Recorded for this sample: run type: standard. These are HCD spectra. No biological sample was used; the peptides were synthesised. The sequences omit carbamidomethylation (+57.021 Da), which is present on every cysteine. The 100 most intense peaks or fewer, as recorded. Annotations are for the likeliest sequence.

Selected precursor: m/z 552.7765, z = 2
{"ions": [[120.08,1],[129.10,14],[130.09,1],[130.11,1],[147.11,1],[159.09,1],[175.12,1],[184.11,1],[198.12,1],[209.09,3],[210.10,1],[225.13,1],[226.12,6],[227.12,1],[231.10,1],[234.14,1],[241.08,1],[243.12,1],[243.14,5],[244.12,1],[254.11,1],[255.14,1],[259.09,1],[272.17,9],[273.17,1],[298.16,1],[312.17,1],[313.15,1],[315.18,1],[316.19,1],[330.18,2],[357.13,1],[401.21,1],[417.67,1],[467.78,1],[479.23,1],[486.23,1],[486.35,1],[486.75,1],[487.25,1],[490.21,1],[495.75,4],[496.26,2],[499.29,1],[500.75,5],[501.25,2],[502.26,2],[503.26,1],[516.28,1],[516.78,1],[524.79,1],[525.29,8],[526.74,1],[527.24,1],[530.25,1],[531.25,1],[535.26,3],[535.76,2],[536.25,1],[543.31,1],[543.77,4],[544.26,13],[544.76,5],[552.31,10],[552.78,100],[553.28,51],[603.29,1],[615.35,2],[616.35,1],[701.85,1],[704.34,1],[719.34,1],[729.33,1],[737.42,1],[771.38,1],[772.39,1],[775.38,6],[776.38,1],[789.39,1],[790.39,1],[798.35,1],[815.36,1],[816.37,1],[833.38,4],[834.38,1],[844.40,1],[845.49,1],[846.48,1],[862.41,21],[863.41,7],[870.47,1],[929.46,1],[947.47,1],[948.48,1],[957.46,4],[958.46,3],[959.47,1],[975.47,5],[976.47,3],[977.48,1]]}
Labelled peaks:
  175.12 y1
  225.13 b2-H2O
  226.12 b2-NH3
  227.12 b2-NH3 iso1
  231.10 int. TE
  243.14 b2
  255.14 y2-NH3
  272.17 y2
  273.17 y2 iso1
  312.17 b3-H2O
  313.15 b3-NH3
  330.18 b3
  401.21 y3
  486.75 y8-H2O²⁺
  487.25 y8-H2O²⁺ iso1
  490.21 b4
  495.75 y8²⁺
  496.26 y8²⁺ iso1
  502.26 y4
  503.26 y4 iso1
  543.77 parent-H2O²⁺
  544.26 parent-NH3²⁺
  544.76 parent-NH3²⁺ iso1
  552.78 parent²⁺
  553.28 parent²⁺ iso1
  603.29 b5
  615.35 y5
  616.35 y5 iso1
  704.34 b6
  775.38 y6
  776.38 y6 iso1
  833.38 b7
  834.38 b7 iso1
  844.40 y7-H2O
  862.41 y7
  863.41 y7 iso1
Sequence: NKSCLTEPR - 0.99
Modified residues: only the fixed ones; Monoisotopic mass: 1103.5393 Da; Intensity explained: 74%; Precursor neutral mass: 1103.538 Da; Order not fixed by the main ion series: none